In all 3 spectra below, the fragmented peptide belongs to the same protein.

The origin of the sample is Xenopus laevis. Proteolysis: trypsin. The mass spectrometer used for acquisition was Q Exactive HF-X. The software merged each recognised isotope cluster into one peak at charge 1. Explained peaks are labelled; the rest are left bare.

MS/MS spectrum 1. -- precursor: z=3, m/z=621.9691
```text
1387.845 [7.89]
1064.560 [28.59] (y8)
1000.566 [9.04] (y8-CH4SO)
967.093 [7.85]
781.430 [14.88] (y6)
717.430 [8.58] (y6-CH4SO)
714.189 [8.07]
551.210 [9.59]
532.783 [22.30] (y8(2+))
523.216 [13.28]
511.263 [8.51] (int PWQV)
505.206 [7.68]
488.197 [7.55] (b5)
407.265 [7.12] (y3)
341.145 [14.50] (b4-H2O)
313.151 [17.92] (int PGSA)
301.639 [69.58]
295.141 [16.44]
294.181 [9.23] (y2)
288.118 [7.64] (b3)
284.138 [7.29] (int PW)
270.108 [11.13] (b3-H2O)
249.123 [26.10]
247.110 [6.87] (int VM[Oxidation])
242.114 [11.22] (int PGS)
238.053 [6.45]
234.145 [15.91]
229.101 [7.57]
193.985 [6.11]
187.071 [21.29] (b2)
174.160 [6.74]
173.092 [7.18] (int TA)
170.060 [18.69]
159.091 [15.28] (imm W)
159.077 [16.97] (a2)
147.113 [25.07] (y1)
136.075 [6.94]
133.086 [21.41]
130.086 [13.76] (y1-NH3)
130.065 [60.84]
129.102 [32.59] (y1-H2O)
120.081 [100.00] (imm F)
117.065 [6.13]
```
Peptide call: GETAEPGSAPWQVM[Oxidation]LFK (confident)

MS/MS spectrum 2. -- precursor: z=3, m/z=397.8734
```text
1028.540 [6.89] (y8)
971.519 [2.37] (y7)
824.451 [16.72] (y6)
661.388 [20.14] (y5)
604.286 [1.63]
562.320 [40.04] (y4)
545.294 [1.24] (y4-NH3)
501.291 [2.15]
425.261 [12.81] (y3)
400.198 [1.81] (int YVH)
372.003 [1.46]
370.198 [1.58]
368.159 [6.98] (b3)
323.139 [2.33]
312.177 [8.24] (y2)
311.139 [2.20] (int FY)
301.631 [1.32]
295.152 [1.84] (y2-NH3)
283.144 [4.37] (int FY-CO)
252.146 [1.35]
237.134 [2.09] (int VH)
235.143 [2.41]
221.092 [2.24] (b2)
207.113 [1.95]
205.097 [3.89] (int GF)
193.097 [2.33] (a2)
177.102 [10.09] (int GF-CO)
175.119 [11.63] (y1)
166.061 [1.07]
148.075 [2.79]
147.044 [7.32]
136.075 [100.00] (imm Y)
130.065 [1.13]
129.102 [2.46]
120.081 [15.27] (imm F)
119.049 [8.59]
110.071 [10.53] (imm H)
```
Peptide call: YGFYVHLHR (confident)

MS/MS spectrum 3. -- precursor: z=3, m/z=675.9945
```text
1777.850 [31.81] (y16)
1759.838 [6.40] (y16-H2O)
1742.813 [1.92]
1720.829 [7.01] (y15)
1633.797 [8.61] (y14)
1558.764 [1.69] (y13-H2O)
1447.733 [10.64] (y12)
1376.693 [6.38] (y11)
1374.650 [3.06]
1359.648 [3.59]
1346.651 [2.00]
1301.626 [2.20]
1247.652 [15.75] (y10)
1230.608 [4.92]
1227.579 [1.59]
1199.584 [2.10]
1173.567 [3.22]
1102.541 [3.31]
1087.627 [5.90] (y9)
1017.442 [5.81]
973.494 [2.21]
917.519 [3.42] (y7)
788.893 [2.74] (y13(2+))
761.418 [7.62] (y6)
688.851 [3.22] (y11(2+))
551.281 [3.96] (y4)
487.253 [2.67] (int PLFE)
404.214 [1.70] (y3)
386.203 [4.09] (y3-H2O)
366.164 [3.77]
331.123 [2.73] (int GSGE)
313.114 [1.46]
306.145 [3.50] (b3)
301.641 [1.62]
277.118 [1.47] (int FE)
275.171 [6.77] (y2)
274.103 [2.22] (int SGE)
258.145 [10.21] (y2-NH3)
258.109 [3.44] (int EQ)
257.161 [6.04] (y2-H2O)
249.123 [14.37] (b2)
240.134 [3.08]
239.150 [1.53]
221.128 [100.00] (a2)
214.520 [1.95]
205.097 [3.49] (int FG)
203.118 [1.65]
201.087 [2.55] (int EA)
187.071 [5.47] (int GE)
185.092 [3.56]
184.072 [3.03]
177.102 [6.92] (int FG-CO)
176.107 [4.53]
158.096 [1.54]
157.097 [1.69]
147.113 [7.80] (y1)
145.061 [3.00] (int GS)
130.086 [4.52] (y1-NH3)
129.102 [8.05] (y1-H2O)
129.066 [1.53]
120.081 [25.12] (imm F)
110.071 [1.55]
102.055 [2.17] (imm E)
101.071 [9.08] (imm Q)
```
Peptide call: TFGSGEAEC[Carbamidomethyl]GLRPLFEQK (confident)

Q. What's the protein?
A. Prothrombin (f2.S, Q6DFJ5).

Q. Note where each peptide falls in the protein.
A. TFGSGEAECGLRPLFEQK (313-330), GETAEPGSAPWQVMLFK (352-368), YGFYVHLHR (584-592).

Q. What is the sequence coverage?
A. 7% (44 of 607 residues).